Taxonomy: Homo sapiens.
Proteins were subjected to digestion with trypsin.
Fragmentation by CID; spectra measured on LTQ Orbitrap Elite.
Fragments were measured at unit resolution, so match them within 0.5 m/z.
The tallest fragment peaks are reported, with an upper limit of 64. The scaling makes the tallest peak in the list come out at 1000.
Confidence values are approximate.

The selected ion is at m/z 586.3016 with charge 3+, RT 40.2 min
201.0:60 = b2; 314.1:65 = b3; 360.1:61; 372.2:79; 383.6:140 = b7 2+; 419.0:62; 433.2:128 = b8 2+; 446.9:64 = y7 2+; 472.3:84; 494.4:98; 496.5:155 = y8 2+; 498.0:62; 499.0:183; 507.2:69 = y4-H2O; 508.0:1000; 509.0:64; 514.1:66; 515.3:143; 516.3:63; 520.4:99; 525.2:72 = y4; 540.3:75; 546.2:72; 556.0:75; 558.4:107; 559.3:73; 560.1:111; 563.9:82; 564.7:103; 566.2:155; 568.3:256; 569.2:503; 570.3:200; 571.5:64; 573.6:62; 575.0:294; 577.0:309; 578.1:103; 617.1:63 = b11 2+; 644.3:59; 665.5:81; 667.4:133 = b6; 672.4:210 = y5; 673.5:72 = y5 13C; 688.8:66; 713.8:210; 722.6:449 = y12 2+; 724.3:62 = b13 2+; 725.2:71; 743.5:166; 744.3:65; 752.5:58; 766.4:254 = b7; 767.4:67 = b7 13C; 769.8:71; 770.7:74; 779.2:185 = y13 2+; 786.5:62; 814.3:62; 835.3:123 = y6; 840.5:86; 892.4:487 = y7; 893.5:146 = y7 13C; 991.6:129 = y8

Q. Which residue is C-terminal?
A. K, that is, lysine.

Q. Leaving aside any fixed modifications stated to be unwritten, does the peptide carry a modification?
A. No reportable modification.

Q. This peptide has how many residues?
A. Residue count: 15.

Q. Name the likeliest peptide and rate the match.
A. AEIPQQVVGYFNTYK (0.99)

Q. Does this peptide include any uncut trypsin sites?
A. No, none.